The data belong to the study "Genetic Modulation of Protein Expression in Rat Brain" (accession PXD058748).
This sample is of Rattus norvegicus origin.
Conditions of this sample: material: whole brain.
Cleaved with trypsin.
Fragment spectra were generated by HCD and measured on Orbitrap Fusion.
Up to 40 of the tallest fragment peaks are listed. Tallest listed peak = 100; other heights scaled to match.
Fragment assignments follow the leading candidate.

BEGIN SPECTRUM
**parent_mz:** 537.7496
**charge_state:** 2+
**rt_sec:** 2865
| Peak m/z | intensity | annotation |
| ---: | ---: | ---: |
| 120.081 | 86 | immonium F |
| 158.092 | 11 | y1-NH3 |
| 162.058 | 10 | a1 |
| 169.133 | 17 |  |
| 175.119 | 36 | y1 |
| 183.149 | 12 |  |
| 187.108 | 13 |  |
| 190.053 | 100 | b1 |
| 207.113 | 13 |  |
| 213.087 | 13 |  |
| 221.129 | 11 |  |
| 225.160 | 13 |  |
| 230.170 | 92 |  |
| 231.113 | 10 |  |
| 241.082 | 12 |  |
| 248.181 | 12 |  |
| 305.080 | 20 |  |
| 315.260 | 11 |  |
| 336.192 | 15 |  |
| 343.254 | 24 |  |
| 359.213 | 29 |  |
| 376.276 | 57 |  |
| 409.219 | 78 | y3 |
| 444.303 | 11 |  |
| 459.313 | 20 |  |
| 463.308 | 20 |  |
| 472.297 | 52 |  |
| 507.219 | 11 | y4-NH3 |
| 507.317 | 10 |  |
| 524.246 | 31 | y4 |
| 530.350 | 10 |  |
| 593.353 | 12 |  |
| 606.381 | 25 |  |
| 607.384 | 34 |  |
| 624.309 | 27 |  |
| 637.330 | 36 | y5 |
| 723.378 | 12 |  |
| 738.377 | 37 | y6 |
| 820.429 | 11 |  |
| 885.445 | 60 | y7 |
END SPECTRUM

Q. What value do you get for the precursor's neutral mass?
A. (m/z − 1.00728) × 2 = 1073.485 Da.

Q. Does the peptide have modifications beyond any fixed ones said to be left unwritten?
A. Yes, the peptide carries acetylation on the N-terminus and oxidation on M1.

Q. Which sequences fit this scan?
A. [Acetyl]-M[Oxidation]FTLDSFR
Certainty: 99%

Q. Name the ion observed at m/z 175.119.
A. The identity of the m/z 175.119 peak is y1: the last residue (R), charge 1+.

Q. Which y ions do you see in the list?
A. y1, y3, y4, y5, y6 and y7.

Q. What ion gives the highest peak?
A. The annotation at m/z 190.053 is b1, which stands for the first residue (M), charge 1+.

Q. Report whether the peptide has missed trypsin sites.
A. None.